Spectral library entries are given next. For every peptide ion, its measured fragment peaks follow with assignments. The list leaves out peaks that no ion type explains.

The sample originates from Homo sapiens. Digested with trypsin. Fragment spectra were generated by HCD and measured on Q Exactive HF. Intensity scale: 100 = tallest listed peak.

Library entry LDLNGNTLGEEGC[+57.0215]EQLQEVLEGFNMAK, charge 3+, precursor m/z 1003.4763
<pre>
147.113 [20.1%] (y1)
201.124 [8.8%] (a2)
218.150 [22.8%] (y2)
229.119 [11.5%] (b2)
240.099 [15.1%] (EQ-H2O internal)
242.151 [20.4%] (QL internal)
258.110 [29.9%] (EQ internal)
273.120 [7.0%] (GNT internal)
290.083 [9.9%] (C[+57.0215]E internal)
349.192 [16.4%] (y3)
357.178 [18.1%] (QEV internal)
371.193 [11.6%] (EQL internal)
418.139 [8.5%] (C[+57.0215]EQ internal)
446.208 [9.1%] (y4-NH3)
456.246 [14.5%] (b4)
463.235 [25.3%] (y4)
667.325 [100.0%] (y6)
710.351 [9.7%] (b7-H2O)
711.336 [13.9%] (b7-NH3)
728.358 [10.4%] (b7)
778.357 [10.6%] (y7-H2O)
796.367 [52.0%] (y7)
823.435 [15.8%] (b8-H2O)
824.419 [15.1%] (b8-NH3)
841.442 [8.2%] (b8)
909.453 [86.4%] (y8)
1008.527 [42.9%] (y9)
1137.564 [32.2%] (y10)
1138.560 [38.4%] (y10 iso1)
1265.620 [22.1%] (y11)
1266.624 [22.3%] (y11 iso1)
1378.702 [16.9%] (y12)
</pre>
Estimated confidence: very high, 99%

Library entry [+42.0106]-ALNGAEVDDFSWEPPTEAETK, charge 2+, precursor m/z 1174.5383
<pre>
130.086 [7.2%] (y1-NH3)
181.098 [11.4%] (PT-H2O internal)
199.108 [6.7%] (PT internal)
227.140 [7.5%] (b2)
228.135 [10.4%] (LN internal)
248.161 [8.6%] (y2)
341.184 [6.8%] (b3)
372.150 [7.8%] (NGAE internal)
398.204 [35.4%] (b4)
448.241 [8.9%] (y4)
469.241 [32.1%] (b5)
598.284 [25.2%] (b6)
697.349 [12.4%] (b7)
775.381 [7.8%] (y7)
854.422 [12.7%] (y8-H2O)
872.437 [100.0%] (y8)
1001.480 [7.5%] (y9)
1274.582 [8.6%] (y11)
</pre>
Estimated confidence: very high, 99%